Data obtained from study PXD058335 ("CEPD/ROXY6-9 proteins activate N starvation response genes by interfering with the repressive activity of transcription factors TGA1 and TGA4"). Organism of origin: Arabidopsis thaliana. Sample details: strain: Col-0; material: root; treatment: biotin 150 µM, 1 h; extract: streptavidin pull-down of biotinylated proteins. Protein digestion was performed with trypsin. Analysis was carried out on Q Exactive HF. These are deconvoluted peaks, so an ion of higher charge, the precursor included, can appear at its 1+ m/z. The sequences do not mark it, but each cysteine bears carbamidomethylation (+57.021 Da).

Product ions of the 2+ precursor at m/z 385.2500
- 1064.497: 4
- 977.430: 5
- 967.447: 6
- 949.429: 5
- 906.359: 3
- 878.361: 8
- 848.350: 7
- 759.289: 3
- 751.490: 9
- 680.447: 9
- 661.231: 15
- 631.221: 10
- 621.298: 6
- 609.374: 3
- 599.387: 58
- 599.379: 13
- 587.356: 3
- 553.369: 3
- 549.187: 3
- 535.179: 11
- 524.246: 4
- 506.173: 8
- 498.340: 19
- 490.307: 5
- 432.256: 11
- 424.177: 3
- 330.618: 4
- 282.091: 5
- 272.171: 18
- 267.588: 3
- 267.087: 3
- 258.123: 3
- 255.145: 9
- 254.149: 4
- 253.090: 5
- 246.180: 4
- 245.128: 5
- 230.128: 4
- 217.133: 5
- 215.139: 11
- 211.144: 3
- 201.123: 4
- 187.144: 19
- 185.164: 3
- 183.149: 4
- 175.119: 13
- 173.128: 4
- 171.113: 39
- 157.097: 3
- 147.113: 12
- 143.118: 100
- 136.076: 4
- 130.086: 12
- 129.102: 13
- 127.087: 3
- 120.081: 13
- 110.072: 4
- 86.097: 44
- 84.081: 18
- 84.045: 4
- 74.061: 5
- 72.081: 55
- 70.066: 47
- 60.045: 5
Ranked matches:
1) AVTLLPR (confidence 70%)
2) AVTLIPR (confidence 5%)
Peak assignments, taking the likeliest candidate: P immonium (70.066), V immonium (72.081), T immonium (74.061), L/I immonium (86.097), a2 (143.118), b2 (171.113), int VT-CO (173.128), y1 (175.119), int LP-CO (183.149), int TL-CO (187.144), int VT (201.123), int LP (211.144), int TL (215.139), b3-H2O (254.149), y2-NH3 (255.145), y2 (272.171), y4 (498.340), y5 (599.387), y6-H2O (680.447)